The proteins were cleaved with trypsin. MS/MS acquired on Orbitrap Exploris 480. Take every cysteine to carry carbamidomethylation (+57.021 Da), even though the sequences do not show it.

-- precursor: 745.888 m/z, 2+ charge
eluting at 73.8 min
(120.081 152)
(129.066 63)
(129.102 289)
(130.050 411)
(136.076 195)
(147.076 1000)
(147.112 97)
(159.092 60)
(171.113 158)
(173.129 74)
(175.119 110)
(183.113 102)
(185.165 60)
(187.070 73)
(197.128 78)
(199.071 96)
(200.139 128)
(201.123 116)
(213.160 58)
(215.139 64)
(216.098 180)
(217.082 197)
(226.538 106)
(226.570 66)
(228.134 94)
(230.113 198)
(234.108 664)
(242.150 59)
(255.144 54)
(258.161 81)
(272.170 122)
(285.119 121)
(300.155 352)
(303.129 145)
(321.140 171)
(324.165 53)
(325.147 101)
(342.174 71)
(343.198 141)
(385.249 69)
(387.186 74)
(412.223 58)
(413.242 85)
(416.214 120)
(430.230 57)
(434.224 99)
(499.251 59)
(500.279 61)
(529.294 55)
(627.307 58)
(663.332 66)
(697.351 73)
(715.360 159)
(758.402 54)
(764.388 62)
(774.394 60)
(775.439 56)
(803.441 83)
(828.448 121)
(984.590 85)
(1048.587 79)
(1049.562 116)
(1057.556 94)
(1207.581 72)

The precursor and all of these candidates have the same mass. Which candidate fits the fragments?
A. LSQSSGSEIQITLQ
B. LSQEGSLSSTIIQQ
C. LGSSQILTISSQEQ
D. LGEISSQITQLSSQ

D

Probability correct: 99%
Fragment annotation: y1-H2O at 129.07; y1-NH3 at 130.05; y1 at 147.08; b2 at 171.11; internal-IS-CO at 173.13; internal-IS-H2O at 183.11; internal-GE at 187.07; internal-IT-H2O at 197.13; internal-IS at 201.12; internal-IT at 215.14; y2-H2O at 216.10; y2-NH3 at 217.08; internal-TQ at 230.11; y2 at 234.11; internal-QI at 242.15; b3 at 300.16; y3-H2O at 303.13; y3 at 321.14; internal-QIT at 343.20; internal-GEIS at 387.19; b4 at 413.24; y4-H2O at 416.21; internal-SQIT at 430.23; y4 at 434.22; y6 at 663.33; b7-H2O at 697.35; b7 at 715.36; y7-H2O at 758.40; b8 at 828.45; b10 at 1057.56